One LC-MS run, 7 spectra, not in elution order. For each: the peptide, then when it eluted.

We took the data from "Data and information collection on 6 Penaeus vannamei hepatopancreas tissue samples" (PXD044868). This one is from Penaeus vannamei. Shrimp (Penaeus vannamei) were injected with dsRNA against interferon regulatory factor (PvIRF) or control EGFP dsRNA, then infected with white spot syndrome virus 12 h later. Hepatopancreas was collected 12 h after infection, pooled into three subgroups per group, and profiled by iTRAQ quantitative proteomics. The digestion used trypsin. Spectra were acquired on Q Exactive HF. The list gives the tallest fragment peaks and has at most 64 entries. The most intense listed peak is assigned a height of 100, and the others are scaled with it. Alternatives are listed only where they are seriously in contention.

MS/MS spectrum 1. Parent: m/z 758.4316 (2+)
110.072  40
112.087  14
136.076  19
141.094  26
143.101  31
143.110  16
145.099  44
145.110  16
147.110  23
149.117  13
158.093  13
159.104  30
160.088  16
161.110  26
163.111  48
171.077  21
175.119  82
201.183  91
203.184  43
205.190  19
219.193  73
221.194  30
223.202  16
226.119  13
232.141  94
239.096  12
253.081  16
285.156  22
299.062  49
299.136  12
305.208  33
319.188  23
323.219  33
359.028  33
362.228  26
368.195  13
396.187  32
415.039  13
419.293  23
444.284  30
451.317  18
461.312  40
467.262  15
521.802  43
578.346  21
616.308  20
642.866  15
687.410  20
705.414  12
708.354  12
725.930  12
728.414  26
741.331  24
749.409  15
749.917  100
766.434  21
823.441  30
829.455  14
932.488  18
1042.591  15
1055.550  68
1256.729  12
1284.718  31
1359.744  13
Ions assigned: [(175.12, "y1 +R"), (232.14, "y2 +G"), (829.46, "y7"), (1055.55, "y9 +PE"), (461.31, "b1 +(itraq8)-R"), (687.41, "b3 +PE"), (1042.59, "b6 +QIN"), (521.80, "b6 2+"), (578.35, "b7 2+ +I"), (1284.72, "b8 +E"), (642.87, "b8 2+"), (158.09, "y1-NH3"), (1256.73, "a8"), (749.92, "prec-NH3 2+"), (112.09, "immonium R-NH3")]
Top candidate: (itraq8)-RPEQINIEGR
How sure: 0.99
Elution time: 24.8 minutes

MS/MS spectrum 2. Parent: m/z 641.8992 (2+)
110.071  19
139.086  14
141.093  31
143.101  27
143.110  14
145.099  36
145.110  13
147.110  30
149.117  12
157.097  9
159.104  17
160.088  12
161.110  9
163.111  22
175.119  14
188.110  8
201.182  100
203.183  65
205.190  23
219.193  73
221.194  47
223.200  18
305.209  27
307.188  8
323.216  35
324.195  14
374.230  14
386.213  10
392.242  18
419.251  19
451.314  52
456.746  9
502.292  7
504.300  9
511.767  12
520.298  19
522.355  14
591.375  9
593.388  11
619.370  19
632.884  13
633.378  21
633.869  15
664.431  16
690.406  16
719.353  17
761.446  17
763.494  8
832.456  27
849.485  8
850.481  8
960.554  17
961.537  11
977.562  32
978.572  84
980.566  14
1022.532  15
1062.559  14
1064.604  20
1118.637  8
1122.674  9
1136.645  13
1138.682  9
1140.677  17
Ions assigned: [(451.31, "y1 +K(itraq8)"), (522.36, "y2 +A"), (593.39, "y3 +A"), (664.43, "y4 +A"), (763.49, "y5 +V"), (392.24, "b1 +(itraq8)-S"), (520.30, "b2 +Q"), (619.37, "b3 +V"), (690.41, "b4 +A"), (761.45, "b5 +A"), (502.29, "b2-H2O"), (591.38, "a3"), (632.88, "prec-H2O 2+"), (633.38, "prec-NH3 2+"), (305.21, "tag ion")]
Top candidate: (itraq8)-SQVAAAK(itraq8)
How sure: 0.99
Elution time: 19.6 minutes

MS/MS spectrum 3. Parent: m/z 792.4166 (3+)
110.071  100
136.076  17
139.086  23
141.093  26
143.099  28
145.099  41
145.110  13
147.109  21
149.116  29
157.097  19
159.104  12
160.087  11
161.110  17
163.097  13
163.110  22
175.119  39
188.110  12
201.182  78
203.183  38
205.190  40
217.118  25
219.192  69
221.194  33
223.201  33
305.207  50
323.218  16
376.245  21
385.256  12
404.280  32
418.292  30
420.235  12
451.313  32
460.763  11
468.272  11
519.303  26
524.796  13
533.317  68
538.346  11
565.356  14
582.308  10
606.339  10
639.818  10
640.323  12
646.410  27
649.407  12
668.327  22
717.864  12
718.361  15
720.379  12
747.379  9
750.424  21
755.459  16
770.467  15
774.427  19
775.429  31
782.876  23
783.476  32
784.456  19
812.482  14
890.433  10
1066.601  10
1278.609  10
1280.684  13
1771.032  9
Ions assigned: [(217.12, "y2 +PT"), (649.41, "y3 +K(itraq8)"), (812.48, "y4 +Y"), (418.29, "b1 +(itraq8)-L"), (533.32, "b2 +D"), (646.41, "b3 +L"), (783.48, "b4 +H"), (460.76, "b5 2+ +H"), (524.80, "b6 2+ +Q"), (582.31, "b7 2+ +D"), (1278.61, "b8 +D"), (639.82, "b8 2+"), (668.33, "b9 2+ +G"), (717.86, "b10 2+ +V"), (110.07, "immonium H"), (136.08, "immonium Y"), (640.32, "b8 2+ isotope"), (718.36, "b10 2+ isotope")]
Top candidate: (itraq8)-LDLHHQDDGVEYK(itraq8)PT
How sure: 0.99
Elution time: 30.1 minutes

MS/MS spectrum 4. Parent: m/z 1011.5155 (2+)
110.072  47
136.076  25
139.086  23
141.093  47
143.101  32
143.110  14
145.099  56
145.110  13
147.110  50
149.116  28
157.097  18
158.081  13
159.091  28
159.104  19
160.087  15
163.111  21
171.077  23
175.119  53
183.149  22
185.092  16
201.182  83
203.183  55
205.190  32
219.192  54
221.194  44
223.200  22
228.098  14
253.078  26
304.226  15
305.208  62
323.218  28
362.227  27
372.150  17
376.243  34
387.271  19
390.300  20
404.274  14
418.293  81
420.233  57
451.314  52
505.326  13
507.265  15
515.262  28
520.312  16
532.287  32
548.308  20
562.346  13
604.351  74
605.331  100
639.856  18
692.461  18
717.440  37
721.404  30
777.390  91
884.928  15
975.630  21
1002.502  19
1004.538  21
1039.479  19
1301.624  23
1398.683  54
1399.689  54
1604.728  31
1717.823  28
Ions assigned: [(175.12, "y1 +R"), (532.29, "y4 +PPY"), (777.39, "y7 +GTS"), (1039.48, "y9 +FD"), (1301.62, "y11 +YV"), (1604.73, "y14 +STD"), (418.29, "b1 +(itraq8)-I"), (505.33, "b2 +S"), (721.40, "b4 +TD"), (515.26, "y4-NH3"), (390.30, "a1"), (1002.50, "prec-H2O 2+"), (136.08, "immonium Y")]
Top candidate: (itraq8)-ISTDYVFDGTSPPYR
How sure: 0.99
Elution time: 43.9 minutes

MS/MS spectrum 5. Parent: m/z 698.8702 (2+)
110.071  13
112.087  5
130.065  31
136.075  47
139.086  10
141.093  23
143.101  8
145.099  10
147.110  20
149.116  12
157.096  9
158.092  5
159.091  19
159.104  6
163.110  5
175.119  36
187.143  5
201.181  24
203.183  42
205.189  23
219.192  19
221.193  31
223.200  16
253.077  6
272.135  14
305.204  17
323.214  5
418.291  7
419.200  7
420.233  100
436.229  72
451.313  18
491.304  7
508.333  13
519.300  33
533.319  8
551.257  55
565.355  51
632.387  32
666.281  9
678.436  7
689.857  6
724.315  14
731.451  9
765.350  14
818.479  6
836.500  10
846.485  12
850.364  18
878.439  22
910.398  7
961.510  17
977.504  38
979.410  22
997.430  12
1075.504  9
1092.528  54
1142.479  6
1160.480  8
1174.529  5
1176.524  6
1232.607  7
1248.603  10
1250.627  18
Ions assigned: [(175.12, "y1 +R"), (436.23, "y3 +FN"), (551.26, "y4 +D"), (666.28, "y5 +D"), (765.35, "y6 +V"), (878.44, "y7 +L"), (977.50, "y8 +V"), (420.23, "b1 +(itraq8)-D"), (519.30, "b2 +V"), (632.39, "b3 +L"), (731.45, "b4 +V"), (846.49, "b5 +D"), (961.51, "b6 +D"), (158.09, "y1-NH3"), (272.14, "y2-NH3"), (419.20, "y3-NH3"), (491.30, "a2"), (689.86, "prec-H2O 2+"), (112.09, "immonium R-NH3")]
Top candidate: (itraq8)-DVLVDDFNR
How sure: 0.99
Elution time: 40.6 minutes

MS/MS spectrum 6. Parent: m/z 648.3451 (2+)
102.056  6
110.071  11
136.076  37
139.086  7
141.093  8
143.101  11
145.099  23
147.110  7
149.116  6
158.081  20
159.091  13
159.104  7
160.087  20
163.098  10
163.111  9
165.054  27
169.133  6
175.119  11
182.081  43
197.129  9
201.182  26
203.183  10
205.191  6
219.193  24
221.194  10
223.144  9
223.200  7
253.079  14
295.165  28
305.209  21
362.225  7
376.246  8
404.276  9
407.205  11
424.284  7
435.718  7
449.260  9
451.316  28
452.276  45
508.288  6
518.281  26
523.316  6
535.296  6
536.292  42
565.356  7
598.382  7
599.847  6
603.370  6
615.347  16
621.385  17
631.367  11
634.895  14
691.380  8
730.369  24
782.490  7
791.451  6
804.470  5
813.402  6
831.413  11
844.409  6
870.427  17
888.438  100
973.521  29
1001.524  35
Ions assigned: [(182.08, "y1 +Y"), (295.17, "y2 +L"), (844.41, "y7"), (452.28, "b1 +(itraq8)-F"), (615.35, "b2 +Y"), (730.37, "b3 +D"), (831.41, "b4 +T"), (888.44, "b5 +G"), (1001.52, "b6 +L"), (813.40, "b4-H2O"), (870.43, "b5-H2O"), (424.28, "a1"), (136.08, "immonium Y")]
Top candidate: (itraq8)-FYDTGLLY
How sure: 0.99
Elution time: 55.1 minutes

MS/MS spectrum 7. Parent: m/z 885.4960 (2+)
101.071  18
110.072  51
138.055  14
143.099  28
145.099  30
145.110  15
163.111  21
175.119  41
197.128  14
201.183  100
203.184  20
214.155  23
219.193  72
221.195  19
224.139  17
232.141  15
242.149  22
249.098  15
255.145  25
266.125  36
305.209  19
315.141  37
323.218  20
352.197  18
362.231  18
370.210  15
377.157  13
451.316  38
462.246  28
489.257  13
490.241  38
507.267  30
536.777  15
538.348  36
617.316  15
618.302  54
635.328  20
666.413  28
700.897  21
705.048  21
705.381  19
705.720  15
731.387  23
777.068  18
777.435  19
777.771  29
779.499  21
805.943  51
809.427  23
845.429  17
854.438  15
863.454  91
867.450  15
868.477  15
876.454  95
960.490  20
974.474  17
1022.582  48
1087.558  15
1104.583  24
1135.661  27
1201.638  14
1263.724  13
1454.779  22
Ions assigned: [(451.32, "y1 +K(itraq8)"), (538.35, "y2 +S"), (666.41, "y3 +Q"), (779.50, "y4 +I"), (1022.58, "y6 +NE"), (1135.66, "y7 +I"), (1263.72, "y8 +Q"), (700.90, "y9 2+ +H"), (242.15, "b2 +QL"), (370.21, "b3 +Q"), (507.27, "b4 +H"), (635.33, "b5 +Q"), (1104.58, "b9"), (224.14, "b2-H2O"), (352.20, "b3-H2O"), (489.26, "b4-H2O"), (490.24, "b4-NH3"), (617.32, "b5-H2O"), (618.30, "b5-NH3"), (731.39, "b6-NH3"), (845.43, "b7-NH3"), (974.47, "b8-NH3"), (1087.56, "b9-NH3"), (101.07, "a1"), (214.16, "a2"), (110.07, "immonium H")]
Top candidate: QLQHQINEIQSK(itraq8)
How sure: 0.99
Elution time: 24.9 minutes